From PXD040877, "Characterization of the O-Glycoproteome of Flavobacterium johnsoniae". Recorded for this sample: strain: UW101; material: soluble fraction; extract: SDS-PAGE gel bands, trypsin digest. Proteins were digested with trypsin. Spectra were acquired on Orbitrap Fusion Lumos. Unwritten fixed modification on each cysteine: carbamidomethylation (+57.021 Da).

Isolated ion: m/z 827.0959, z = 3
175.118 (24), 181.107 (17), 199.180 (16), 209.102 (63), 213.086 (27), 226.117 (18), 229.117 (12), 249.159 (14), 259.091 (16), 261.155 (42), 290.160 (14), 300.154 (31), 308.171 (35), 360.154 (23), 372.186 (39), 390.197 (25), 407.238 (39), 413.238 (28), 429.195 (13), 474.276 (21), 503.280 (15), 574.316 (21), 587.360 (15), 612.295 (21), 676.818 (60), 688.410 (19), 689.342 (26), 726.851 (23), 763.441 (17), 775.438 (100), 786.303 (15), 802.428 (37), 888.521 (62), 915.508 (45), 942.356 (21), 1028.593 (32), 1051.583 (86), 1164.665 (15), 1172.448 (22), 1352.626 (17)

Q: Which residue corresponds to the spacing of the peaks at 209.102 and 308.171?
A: The distance between the peaks is 99.069, which fits the residue mass of valine (V), 99.068.

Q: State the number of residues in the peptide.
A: Residue count: 22.

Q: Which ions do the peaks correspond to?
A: [(209.102, "b2"), (676.818, "b12^2"), (915.508, "y8"), (261.155, "y2"), (372.186, "y3-H2O"), (407.238, "b4"), (802.428, "y7"), (308.171, "b3"), (1028.593, "y9"), (300.154, "LDA internal"), (413.238, "LLDA internal"), (689.342, "y6"), (390.197, "y3"), (574.316, "y5"), (612.295, "b11^2"), (181.107, "a2"), (1352.626, "b12"), (763.441, "b7"), (259.091, "EE internal"), (503.280, "y4"), (290.160, "b3-H2O"), (429.195, "DAIE internal"), (229.117, "VE internal")]

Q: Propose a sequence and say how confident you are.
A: HAVVKVEDSEEEVILLDAIENK - 99%

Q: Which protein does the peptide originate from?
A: oxoglutarate dehydrogenase (succinyl-transferring) (kgd, A5FKI2), residues 621 to 642.

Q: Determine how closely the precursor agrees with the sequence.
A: Using the theoretical m/z of 827.1024, one obtains an error of -7.9 ppm.

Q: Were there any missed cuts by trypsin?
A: 1 in total, after K5.

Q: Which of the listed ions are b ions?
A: b2, b3, b4, b7, b11 and b12.